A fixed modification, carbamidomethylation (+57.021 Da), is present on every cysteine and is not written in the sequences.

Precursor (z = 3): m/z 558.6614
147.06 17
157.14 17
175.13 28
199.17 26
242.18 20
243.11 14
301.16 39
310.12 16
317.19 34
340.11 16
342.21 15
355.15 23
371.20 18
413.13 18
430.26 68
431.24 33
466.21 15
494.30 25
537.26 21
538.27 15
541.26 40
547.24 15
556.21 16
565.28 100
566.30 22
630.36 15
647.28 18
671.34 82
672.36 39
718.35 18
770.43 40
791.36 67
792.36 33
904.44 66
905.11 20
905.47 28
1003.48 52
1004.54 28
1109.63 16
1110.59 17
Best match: ALTAHAPEIVIQLAAR - 99%
Modified residues: none; Formula: C75H128N22O21; Precursor mass error: -0.0 ppm; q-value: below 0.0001; Source protein: Putative phosphonate metabolism protein PhnG K06166 PhnG protein (Tery_4997, Q10V13); Protein's organism: Trichodesmium erythraeum; Order not fixed by the main ion series: A1-H5, P7-E8, I11-Q12
Assignments: 175.13 y1, 317.19 y3, 430.26 y4, 671.34 y6, 770.43 y7, 1109.63 y10, 494.30 b5, 565.28 b6, 791.36 b8, 904.44 b9, 1003.48 b10, 413.13 y4-17, 541.26 y5-17, 547.24 b6-18, 157.14 a2, 466.21 a5, 537.26 a6, 566.30 b6 M+1, 672.36 y6 M+1, 792.36 b8 M+1, 1004.54 b10 M+1

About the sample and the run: Derived from Trichodesmium erythraeum IMS101. The sample: strain: IMS101. The proteins underwent trypsin digestion. Instrument used: Orbitrap Fusion. Low-resolution MS/MS; allow 0.5 m/z on fragment masses.